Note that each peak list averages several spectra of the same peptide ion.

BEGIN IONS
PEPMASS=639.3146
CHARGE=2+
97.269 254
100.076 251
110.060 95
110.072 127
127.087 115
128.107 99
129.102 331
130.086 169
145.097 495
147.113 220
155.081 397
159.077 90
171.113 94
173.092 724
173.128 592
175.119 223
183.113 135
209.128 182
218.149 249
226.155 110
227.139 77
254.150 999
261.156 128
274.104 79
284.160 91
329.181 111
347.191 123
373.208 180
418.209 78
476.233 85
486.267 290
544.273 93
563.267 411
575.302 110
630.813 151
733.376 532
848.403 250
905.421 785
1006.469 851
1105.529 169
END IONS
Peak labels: y(1) (147.113); y(2) (218.149); y(3) (347.191); y(4) (476.233); y(5) (563.267); y(7) (733.376); y(8) (848.403); y(9) (905.421); y(10) (1006.469); y(11) (1105.529); b(2) (173.092); b(4) (373.208); y(1)-H2O (129.102); y(1)-NH3 (130.086); y(3)-H2O (329.181); y(11)-H2O^2+ (544.273); b(2)-H2O (155.081); b(3)-H2O (254.150); a(2) (145.097); internal-TG (159.077); internal-GL (171.113); internal-TGD (274.104)
Candidate sequences:
- ATVTGDGLSQ[+0.9840]EAK: 0.99
Calculated monoisotopic mass: 1276.6147 Da | Species: Escherichia coli | Residues whose order the peaks leave open: A1-T2, G7-L8

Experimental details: The biological material was derived from Escherichia coli. Fragment ions were generated by HCD.